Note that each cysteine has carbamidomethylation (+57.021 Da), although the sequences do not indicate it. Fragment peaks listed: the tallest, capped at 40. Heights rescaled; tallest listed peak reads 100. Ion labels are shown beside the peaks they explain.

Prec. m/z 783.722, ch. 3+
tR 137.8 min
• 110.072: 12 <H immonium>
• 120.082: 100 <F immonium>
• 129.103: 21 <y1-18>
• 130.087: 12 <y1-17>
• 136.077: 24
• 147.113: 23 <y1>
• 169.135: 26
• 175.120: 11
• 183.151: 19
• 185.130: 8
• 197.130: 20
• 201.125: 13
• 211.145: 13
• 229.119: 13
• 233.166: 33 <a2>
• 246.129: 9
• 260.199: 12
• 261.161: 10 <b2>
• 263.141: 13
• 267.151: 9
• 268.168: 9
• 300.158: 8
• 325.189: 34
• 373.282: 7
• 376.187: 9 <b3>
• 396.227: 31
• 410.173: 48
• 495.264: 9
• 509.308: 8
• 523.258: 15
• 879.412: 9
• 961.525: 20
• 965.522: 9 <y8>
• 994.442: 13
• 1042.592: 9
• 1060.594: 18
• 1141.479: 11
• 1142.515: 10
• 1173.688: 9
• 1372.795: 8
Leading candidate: FIDDDDNVHLTVPWSFSITK (confidence 0.60)
Observed mass: 2348.144 Da

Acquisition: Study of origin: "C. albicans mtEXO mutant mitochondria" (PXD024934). Biological source: Candida albicans. Sample details: material: isolated mitochondria; extract: FASP trypsin digest. The proteins underwent trypsin digestion. MS/MS on LTQ Orbitrap Elite, fragmentation by HCD.